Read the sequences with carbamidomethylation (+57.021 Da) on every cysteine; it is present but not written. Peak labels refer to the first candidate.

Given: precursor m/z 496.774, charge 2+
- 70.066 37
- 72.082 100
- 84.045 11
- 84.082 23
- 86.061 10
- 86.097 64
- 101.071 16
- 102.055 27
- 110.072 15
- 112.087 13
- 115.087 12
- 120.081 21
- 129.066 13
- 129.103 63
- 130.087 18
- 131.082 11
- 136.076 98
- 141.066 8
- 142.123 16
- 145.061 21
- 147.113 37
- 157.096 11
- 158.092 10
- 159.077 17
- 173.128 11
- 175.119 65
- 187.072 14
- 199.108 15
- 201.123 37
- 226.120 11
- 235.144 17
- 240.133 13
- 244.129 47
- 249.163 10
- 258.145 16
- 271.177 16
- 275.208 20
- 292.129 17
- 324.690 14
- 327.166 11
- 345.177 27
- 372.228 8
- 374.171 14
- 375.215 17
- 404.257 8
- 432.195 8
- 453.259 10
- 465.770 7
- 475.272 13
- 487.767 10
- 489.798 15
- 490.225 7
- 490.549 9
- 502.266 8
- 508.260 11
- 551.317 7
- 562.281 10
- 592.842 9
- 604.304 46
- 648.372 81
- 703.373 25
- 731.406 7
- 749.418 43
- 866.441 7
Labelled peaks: 147.11 [y1]; 275.21 [y2]; 551.32 [y4]; 648.37 [y5]; 324.69 [y5++]; 749.42 [y6]; 375.22 [y6++]; 453.26 [y8++]; 145.06 [b2]; 244.13 [b3]; 345.18 [b4]; 129.10 [y1-H2O]; 130.09 [y1-NH3]; 731.41 [y6-H2O]; 226.12 [b3-H2O]; 327.17 [b4-H2O]; 487.77 [precursor-H2O++]; 240.13 [int(GVT-H2O)]; 258.15 [int(GVT)]; 374.17 [int(PFE)]; 502.27 [int(PFEK)]; 70.07 [immonium P]; 72.08 [immonium V]; 84.05 [immonium E-H2O]; 84.08 [immonium K-NH3]; 102.06 [immonium E]; 120.08 [immonium F]
Shortlist:
1. SGVTPFEKK (confidence 99%)
Formula: C45H73N11O14; Matched intensity: 51%; Bond coverage: 7 of 8; Neutral mass: 991.533 Da; Order not shown by the fragments: F6-E7
Likely co-fragmented peptide: GAYVEQATR (2+, m/z 497.75): 129.07 [b2]; 175.12 [y1]; 292.13 [b3]; 604.30 [y5]; 703.37 [y6]; 866.44 [y7]

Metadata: The proteins had been digested by trypsin. MS instrument: Q Exactive HF-X | fragmentation: HCD.